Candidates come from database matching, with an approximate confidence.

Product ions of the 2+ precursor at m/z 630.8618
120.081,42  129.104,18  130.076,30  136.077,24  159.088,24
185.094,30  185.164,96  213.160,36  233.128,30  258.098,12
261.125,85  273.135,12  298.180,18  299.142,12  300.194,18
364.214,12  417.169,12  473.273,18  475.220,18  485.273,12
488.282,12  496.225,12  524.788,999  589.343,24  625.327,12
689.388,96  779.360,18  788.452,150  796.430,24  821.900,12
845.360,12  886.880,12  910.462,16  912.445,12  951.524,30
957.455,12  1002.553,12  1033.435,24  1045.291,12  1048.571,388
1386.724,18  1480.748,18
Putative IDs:
  LVPYVDSLVQK, 90%
Mods: none; Elemental formula: C59H97N13O17; Bond coverage: 4 of 10; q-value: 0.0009; Precursor neutral mass: 1259.709 Da; Order taken from the database: L1-V2, D6-K11
Explained peaks:
129.104	y1-H2O
136.077	imm Y
185.164	a2
213.160	b2
233.128	int PY-CO
261.125	int PY
300.194	int SLV
473.273	b4
475.220	int PYVD
524.788	y9++
689.388	y6
788.452	y7
951.524	y8
1048.571	y9

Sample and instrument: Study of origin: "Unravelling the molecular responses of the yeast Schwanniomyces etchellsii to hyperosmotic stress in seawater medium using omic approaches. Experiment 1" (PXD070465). Recorded for this sample: organism: Schwanniomyces etchellsii; strain: CECT 11406; material: yeast cells. Proteolysis was carried out with trypsin. The instrument in this experiment was TripleTOF 6600+.